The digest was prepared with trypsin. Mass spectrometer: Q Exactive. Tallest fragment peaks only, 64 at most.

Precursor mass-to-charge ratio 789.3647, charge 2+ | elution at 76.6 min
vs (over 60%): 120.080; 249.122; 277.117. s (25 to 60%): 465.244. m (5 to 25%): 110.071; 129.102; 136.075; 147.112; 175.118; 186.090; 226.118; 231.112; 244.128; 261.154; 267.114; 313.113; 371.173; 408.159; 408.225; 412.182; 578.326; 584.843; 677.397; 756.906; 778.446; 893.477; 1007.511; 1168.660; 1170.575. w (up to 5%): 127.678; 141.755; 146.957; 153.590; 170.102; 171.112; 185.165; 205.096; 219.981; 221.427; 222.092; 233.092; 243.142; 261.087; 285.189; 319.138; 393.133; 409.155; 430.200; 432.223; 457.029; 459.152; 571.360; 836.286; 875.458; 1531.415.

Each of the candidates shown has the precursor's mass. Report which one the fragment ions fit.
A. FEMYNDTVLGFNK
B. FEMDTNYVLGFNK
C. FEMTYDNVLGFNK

(A)
A count of matched b and y ions gives 12 for A, 9 for B and 9 for C.

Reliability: very high
Peak identities:
120.08 → imm(F)
129.10 → y1-H2O
136.08 → imm(Y)
147.11 → y1
171.11 → internal-LG
205.10 → internal-GF
243.14 → y2-H2O
244.13 → y2-NH3
249.12 → a2
261.15 → y2
277.12 → b2
319.14 → internal-GFN
408.16 → b3
408.23 → y3
409.16 → internal-MYN
432.22 → internal-LGFN
465.24 → y4
578.33 → y5
677.40 → y6
778.45 → y7
875.46 → y8-H2O
893.48 → y8
1007.51 → y9
1170.58 → y10